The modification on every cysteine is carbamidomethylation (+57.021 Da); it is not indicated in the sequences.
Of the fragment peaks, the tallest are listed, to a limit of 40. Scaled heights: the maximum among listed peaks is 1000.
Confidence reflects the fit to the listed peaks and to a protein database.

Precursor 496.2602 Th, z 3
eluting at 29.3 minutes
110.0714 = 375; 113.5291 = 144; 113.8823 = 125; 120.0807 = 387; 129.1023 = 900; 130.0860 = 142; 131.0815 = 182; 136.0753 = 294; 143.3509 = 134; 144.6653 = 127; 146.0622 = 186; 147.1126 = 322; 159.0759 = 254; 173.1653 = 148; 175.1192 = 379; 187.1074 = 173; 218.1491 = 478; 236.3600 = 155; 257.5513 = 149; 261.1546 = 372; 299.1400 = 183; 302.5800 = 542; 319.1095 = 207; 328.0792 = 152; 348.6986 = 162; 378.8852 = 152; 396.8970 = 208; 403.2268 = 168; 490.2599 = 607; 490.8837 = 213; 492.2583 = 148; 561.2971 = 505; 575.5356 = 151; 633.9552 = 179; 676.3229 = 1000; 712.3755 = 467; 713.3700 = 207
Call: KHIFDAVDASVER (confidence 99%)
Modified residues: none
Molecular formula: C65H103N19O21
Explained intensity: 36%
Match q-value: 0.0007
Protein's organism: Aspergillus brasiliensis
Order not fixed by the main ion series: K1-A6, V11-E12
What each peak is:
  175.1192 y1
  403.2268 y3
  490.2599 y4
  561.2971 y5
  676.3229 y6
  712.3755 b6
  110.0714 H immonium
  120.0807 F immonium

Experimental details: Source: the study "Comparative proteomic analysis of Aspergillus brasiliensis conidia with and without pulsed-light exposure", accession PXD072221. The sample was obtained from Aspergillus brasiliensis CBS 101740. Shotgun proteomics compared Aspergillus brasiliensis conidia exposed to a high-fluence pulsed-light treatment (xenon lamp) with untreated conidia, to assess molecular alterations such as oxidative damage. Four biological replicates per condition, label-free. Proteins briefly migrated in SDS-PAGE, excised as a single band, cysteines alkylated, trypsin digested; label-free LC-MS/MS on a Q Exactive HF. The sample: strain: CBS 101740; material: conidia; treatment: untreated control; dose: 0 J/cm2. Proteins were cut into peptides with trypsin. Data were collected on Q Exactive HF.